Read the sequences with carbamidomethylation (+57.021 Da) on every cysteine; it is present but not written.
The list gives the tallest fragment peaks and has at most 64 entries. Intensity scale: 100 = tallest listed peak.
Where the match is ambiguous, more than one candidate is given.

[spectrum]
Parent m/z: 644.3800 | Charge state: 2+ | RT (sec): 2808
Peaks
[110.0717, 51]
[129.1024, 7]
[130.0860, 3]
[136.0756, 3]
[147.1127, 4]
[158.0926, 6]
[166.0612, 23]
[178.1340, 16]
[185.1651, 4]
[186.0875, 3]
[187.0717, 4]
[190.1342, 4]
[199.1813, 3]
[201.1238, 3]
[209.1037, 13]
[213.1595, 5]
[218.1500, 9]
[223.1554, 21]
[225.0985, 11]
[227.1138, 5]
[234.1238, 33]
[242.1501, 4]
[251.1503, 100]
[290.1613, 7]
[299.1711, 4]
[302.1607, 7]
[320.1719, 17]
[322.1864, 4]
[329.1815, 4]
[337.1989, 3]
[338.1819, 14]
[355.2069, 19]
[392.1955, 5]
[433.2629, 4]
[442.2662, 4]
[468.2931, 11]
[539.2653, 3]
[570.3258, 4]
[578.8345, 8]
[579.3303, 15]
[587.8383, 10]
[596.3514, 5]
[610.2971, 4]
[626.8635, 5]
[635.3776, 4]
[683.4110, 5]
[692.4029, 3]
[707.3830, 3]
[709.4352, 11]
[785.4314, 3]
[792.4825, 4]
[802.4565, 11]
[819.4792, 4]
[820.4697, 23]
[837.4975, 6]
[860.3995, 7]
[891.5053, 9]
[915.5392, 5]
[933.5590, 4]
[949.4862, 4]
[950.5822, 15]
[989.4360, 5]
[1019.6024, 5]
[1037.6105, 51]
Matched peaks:
147.1127	y1
218.1500	y2
355.2069	y3
468.2931	y4
596.3514	y5
709.4352	y6
837.4975	y7
950.5822	y8
1037.6105	y9
587.8383	y10 2+
251.1503	b2
338.1819	b3
579.3303	b5
692.4029	b6
820.4697	b7
933.5590	b8
129.1024	y1-H2O
130.0860	y1-NH3
201.1238	y2-NH3
337.1989	y3-H2O
1019.6024	y9-H2O
578.8345	y10-H2O 2+
320.1719	b3-H2O
802.4565	b7-H2O
915.5392	b8-H2O
223.1554	a2
635.3776	prec-H2O 2+
209.1037	int HA
225.0985	int HS
242.1501	int IQ
322.1864	int LHA
329.1815	int SIQ
442.2662	int SIQL
110.0717	Imm-H
Possible identities:
- LHSIQLQLHAK, secure
PTMs: none
Formula: C58H98N18O15

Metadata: Sample source (organism): Homo sapiens. Precursors were fragmented using HCD.